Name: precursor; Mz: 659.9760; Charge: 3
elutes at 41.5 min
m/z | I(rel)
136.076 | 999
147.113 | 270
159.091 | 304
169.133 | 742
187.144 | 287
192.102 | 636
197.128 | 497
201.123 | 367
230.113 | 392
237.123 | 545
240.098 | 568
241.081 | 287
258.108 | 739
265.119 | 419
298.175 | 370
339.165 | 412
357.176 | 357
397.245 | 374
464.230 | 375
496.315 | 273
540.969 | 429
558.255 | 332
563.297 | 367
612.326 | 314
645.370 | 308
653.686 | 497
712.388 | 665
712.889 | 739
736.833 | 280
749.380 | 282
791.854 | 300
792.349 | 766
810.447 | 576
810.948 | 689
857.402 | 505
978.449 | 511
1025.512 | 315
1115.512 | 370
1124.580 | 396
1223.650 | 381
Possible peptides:
  YTIQEDIHNDWVSCVR - 90%
PTMs: none
Intensity explained: 35%
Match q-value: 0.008
Order not shown by the fragments: Y1-T2, I3-Q4, E5-I7, N9-D10, S13-R16
Fragment assignments: 136.076 imm Y, 159.091 imm W, 237.123 a2, 265.119 b2, 464.230 y4, 558.255 y9 2+, 563.297 y5, 736.833 y12 2+, 749.380 y6, 791.854 y13-H2O 2+, 792.349 b13-H2O 2+, 857.402 y14 2+, 978.449 y8, 1115.512 y9

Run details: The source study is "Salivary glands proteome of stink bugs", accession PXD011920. Recorded for this sample: material: salivary glands (mature females); extract: soluble protein, trypsin digest. For digestion, trypsin was used. Data acquired on Q Exactive Plus.